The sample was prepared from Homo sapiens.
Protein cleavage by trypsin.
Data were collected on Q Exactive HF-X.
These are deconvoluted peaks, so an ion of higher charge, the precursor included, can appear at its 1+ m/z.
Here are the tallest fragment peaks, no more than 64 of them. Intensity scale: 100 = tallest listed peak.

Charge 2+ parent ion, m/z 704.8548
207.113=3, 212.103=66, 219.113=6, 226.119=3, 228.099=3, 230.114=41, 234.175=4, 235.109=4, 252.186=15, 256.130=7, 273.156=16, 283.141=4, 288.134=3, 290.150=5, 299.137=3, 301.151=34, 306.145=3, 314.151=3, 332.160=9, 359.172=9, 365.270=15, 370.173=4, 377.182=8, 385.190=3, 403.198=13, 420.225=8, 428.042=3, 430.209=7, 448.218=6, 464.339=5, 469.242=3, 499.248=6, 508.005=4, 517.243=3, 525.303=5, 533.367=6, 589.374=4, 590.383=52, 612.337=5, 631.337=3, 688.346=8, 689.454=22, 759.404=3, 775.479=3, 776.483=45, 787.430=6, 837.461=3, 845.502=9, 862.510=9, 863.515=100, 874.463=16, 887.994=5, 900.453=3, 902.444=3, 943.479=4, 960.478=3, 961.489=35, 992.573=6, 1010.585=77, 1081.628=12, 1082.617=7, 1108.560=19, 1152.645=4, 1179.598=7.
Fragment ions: {"internal-FS-28": 207.11, "b3-18": 212.10, "internal-AF": 219.11, "b3": 230.11, "y2-18": 234.18, "internal-FS": 235.11, "y2": 252.19, "a4": 273.16, "b4-18": 283.14, "internal-AFS-18": 288.13, "internal-AAF": 290.15, "b4": 301.15, "internal-AFS": 306.15, "y3": 365.27, "internal-SAAF": 377.18, "a5": 420.23, "b5-18": 430.21, "b5": 448.22, "y4": 464.34, "b6-18": 517.24, "y6-98": 590.38, "y5": 631.34, "y7-98": 689.45, "y8-98": 776.48, "y7": 787.43, "y9-98": 863.52, "y8": 874.46, "y9-18": 943.48, "y9": 961.49, "y10-98": 1010.59, "y11-98": 1081.63, "y11-98+i": 1082.62, "y10": 1108.56, "y11": 1179.60}
Ranked matches:
1. ASAAFSSVGS[Phospho]VITK[Label:2H(4)], probability 0.99
Mods: phosphorylation on S10 and a SILAC label on K14 | Monoisotopic mass: 1407.6949 Da | Precursor error: +0.1 ppm | Bond coverage: 9 of 13 | Source protein: Tumor protein D52 (TPD52, P55327) | Organism: Homo sapiens | Neutral mass: 1407.695 Da | Residues the ladder does not order: A1-A3, V8-G9, T13-K14